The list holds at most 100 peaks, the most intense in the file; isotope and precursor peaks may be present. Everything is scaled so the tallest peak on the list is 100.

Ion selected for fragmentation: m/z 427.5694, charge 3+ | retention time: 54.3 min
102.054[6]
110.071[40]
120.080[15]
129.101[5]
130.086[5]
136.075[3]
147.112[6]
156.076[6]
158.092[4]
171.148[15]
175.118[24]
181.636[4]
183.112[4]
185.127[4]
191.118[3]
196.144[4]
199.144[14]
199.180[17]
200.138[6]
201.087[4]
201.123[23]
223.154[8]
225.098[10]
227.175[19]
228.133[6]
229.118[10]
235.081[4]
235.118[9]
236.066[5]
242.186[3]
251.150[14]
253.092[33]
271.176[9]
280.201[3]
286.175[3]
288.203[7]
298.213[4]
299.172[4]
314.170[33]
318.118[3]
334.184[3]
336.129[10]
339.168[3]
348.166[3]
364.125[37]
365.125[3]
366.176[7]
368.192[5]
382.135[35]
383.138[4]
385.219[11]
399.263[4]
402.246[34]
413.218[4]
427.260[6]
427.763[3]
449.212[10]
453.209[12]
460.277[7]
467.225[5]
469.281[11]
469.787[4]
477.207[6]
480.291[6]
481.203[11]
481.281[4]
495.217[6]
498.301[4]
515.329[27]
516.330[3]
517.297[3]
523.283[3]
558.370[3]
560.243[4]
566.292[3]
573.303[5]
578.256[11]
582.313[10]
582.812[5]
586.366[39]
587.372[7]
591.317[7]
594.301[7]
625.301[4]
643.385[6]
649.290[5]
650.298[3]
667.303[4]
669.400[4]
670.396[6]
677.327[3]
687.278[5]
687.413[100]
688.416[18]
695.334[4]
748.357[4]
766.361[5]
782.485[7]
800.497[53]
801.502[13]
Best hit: VEDHLTALNLR (0.99)
Molecular formula: C55H93N17O18
Precursor mass error: -1.6 ppm
Explained intensity: 68%
Bonds covered: 10 of 10
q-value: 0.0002
Neutral mass: 1279.686 Da
Residues whose order the peaks leave open: none
Fragment annotation: 102.054: imm. E; 110.071: imm. H; 158.092: y1-NH3; 175.118: y1; 185.127: internal AL; 200.138: internal LN-CO; 201.123: a2; 223.154: internal HL-CO; 225.098: internal DH-CO; 228.133: internal LN; 229.118: b2; 251.150: internal HL; 253.092: internal DH; 271.176: y2-NH3; 286.175: internal LTA; 288.203: y2; 299.172: internal ALN; 339.168: b6-H2O^2; 364.125: internal EDH-H2O; 365.125: internal EDH-H2O M+1; 366.176: internal DHL; 382.135: internal EDH; 383.138: internal EDH M+1; 385.219: y3-NH3; 402.246: y3; 453.209: a4; 460.277: y8-H2O^2; 467.225: internal DHLT; 469.281: y8^2; 469.787: y8^2 M+1; 481.203: b4; 495.217: internal EDHL; 498.301: y4-NH3; 515.329: y4; 516.330: y4 M+1; 582.313: y10-H2O^2; 582.812: y10-H2O^2 M+1; 586.366: y5; 587.372: y5 M+1; 591.317: y10^2; 669.400: y6-H2O; 677.327: b6-H2O; 687.413: y6; 688.416: y6 M+1; 695.334: b6; 748.357: b7-H2O; 782.485: y7-H2O; 800.497: y7; 801.502: y7 M+1

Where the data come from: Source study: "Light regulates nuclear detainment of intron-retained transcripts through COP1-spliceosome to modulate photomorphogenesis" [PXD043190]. Taxonomy: Arabidopsis thaliana. Enzymatic digestion was performed using trypsin. MS/MS on Orbitrap Fusion, fragmentation by HCD.